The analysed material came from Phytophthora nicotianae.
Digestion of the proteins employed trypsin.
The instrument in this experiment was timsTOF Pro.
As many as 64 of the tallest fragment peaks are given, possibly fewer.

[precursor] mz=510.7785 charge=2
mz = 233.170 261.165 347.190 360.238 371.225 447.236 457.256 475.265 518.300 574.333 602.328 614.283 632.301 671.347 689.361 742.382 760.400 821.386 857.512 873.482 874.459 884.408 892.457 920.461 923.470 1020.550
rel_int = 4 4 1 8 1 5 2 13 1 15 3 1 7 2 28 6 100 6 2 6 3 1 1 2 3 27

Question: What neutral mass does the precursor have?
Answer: The neutral mass is 1019.542 Da, from (m/z − 1.00728) × 2.

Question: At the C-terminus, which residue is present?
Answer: Lysine, K.

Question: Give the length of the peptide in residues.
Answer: A total of 9 residues.

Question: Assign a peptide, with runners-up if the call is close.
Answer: FIADVN[+0.9840]GRK
P(correct): 99%

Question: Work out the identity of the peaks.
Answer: b2 = 261.17; y3 = 360.24; y4-18 = 457.26; y4 = 475.27; y5 = 574.33; y6-18 = 671.35; y6 = 689.36; y7-18 = 742.38; y7 = 760.40; y8 = 873.48; prec = 1020.55

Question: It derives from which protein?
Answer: Uncharacterized protein (AM588_10006459, A0A0W8DLH8), residues 372 to 380 (other genes whose proteins hold it: 4).